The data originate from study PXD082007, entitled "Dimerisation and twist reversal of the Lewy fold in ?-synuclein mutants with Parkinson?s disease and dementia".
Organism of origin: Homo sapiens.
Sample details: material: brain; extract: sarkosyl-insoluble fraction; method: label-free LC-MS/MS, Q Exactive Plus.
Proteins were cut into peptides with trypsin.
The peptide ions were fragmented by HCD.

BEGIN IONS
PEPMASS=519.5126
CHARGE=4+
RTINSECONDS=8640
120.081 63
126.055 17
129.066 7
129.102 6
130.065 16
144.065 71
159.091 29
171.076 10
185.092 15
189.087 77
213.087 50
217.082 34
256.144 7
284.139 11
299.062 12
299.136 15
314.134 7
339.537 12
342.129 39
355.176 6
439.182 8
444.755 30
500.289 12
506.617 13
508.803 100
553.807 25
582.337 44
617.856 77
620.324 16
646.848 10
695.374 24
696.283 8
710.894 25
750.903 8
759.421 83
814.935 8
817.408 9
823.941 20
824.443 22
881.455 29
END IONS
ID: DTPDEPWAFPAREFLRK (0.99)
PTMs: none; Chemical formula: C96H139N25O27; Backbone bonds with an ion: 8 of 16; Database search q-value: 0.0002; Protein: Staphylococcal nuclease domain-containing protein 1 (SND1, Q7KZF4); Stretches of unproven order: D1-T2, P10-K17
Marked peaks:
120.081 F immonium
129.102 y1-H2O
159.091 W immonium
185.092 int(PD-CO)
189.087 a2
213.087 int(PD)
217.082 b2
256.144 int(PW-CO)
284.139 int(PW)
314.134 b3
339.537 y8³⁺
342.129 int(PDE)
355.176 int(PWA)
439.182 int(PDEP)
500.289 y8-NH3²⁺
506.617 y12³⁺
508.803 y8²⁺
582.337 y9²⁺
617.856 y10²⁺
620.324 y15³⁺
710.894 y11²⁺
750.903 y12-NH3²⁺
759.421 y12²⁺
814.935 y13-H2O²⁺
823.941 y13²⁺
824.443 y13²⁺+i
881.455 y14²⁺